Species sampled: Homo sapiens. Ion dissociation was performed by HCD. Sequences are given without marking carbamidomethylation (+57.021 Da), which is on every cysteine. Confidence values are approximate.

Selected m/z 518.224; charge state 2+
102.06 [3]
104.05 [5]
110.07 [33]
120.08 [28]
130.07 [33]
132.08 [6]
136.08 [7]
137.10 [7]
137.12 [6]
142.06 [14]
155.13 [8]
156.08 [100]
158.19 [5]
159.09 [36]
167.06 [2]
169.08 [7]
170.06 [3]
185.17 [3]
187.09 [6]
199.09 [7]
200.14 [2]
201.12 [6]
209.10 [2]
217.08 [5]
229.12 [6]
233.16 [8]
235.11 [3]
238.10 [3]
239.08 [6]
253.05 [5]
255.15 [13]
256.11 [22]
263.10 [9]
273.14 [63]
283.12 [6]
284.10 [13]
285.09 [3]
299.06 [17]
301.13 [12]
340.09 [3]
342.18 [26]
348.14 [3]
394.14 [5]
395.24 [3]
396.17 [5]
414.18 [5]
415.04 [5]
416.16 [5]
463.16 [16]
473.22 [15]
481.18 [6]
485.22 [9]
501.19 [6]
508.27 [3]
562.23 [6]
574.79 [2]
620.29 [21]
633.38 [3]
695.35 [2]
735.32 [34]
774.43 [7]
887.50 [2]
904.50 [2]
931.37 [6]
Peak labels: [(156.08, "y1 +H"), (255.15, "y2 +V"), (342.18, "y3 +S"), (473.22, "y4 +M"), (620.29, "y5 +F"), (735.32, "y6 +D"), (301.13, "b2 +NW"), (416.16, "b3 +D"), (283.12, "b2-H2O"), (284.10, "b2-NH3"), (273.14, "a2"), (235.11, "internal DF-CO"), (263.10, "internal DF"), (394.14, "internal DFM"), (481.18, "internal DFMS"), (104.05, "immonium M"), (110.07, "immonium H"), (120.08, "immonium F"), (159.09, "immonium W")]
Sequence: NWDFMSVH 99%
Chemical formula: C47H62N12O13S
Protein's organism: Homo sapiens